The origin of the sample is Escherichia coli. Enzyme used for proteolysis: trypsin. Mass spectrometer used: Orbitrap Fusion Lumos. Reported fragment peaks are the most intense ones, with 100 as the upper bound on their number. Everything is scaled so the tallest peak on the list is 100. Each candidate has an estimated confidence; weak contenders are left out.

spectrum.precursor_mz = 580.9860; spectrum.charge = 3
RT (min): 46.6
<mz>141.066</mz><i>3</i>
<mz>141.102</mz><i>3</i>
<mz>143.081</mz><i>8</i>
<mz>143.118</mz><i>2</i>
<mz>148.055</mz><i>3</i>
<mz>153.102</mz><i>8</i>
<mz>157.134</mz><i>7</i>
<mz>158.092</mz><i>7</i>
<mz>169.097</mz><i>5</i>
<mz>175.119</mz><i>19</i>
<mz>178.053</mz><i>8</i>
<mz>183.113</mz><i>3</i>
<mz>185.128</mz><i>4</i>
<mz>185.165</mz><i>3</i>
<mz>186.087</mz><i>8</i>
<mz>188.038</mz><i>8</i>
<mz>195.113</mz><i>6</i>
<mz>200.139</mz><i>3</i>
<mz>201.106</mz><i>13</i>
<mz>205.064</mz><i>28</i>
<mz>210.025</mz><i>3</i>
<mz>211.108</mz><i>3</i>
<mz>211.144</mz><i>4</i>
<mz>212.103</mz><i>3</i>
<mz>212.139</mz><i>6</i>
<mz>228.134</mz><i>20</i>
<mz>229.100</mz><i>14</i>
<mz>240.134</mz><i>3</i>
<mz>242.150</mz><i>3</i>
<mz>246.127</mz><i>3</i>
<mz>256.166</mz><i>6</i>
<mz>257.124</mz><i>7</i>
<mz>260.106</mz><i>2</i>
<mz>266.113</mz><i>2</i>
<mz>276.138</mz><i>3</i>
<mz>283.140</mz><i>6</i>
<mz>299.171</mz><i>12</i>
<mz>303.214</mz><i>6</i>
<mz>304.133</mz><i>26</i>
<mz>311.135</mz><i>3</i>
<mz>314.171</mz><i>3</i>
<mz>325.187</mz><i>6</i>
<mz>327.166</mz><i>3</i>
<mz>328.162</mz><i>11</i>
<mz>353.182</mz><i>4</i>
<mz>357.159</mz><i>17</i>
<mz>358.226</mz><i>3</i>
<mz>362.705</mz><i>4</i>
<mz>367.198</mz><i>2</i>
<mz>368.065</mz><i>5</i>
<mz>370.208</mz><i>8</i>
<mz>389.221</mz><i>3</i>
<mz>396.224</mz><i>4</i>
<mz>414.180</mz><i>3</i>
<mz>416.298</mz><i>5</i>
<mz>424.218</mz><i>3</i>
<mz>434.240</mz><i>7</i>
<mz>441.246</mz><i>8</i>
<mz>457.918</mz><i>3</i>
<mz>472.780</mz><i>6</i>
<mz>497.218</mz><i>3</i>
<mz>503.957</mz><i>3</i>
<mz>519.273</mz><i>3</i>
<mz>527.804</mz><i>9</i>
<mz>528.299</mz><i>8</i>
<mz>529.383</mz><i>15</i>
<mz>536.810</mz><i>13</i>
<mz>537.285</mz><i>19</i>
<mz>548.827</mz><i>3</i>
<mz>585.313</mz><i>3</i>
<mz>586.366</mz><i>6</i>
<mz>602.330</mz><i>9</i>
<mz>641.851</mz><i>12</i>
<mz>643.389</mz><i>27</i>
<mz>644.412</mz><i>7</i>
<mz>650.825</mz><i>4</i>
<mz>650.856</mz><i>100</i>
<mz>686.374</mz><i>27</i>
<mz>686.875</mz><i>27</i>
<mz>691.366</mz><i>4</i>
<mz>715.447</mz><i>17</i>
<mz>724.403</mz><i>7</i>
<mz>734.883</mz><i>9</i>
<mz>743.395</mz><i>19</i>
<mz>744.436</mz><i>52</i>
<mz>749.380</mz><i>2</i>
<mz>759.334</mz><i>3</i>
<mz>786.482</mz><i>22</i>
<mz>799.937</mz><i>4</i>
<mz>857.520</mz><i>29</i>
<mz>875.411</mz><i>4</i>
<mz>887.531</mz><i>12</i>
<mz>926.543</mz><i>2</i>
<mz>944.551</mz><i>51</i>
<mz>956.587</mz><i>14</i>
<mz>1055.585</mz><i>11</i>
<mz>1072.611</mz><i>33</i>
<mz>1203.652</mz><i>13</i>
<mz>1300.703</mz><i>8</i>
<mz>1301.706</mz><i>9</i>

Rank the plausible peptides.
AAINAPMQGTAADIIKR
Match confidence: 0.99

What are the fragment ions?
141.102 is AP-CO internal, 143.081 is b2, 157.134 is AI-CO internal, 158.092 is y1-NH3, 169.097 is AP internal, 175.119 is y1, 185.128 is AI internal, 186.087 is NA internal, 200.139 is y3-NH3^2, 201.106 is PM-CO internal, 228.134 is IN internal, 229.100 is PM internal, 256.166 is b3, 260.106 is MQ internal, 283.140 is NAP internal, 299.171 is AIN internal, 303.214 is y2, 353.182 is b4-NH3, 357.159 is PMQ internal, 358.226 is y6^2, 370.208 is b4, 396.224 is INAP internal, 414.180 is NAPM internal, 416.298 is y3, 424.218 is b5-NH3, 441.246 is b5, 472.780 is y9^2, 527.804 is y10-H2O^2, 528.299 is y10-NH3^2, 529.383 is y4, 536.810 is y10^2, 602.330 is y11^2, 641.851 is y12-H2O^2, 644.412 is y5, 650.856 is y12^2, 686.374 is y13^2, 686.875 is y13^2+i, 715.447 is y6, 734.883 is y14-NH3^2, 743.395 is y14^2, 786.482 is y7, 799.937 is y15^2, 887.531 is y8, 926.543 is y9-H2O, 944.551 is y9, 1055.585 is y10-NH3, 1072.611 is y10, 1203.652 is y11, 1300.703 is y12, 1301.706 is y12+i

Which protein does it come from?
DNA polymerase I (polA, P00582), residues 842 to 858.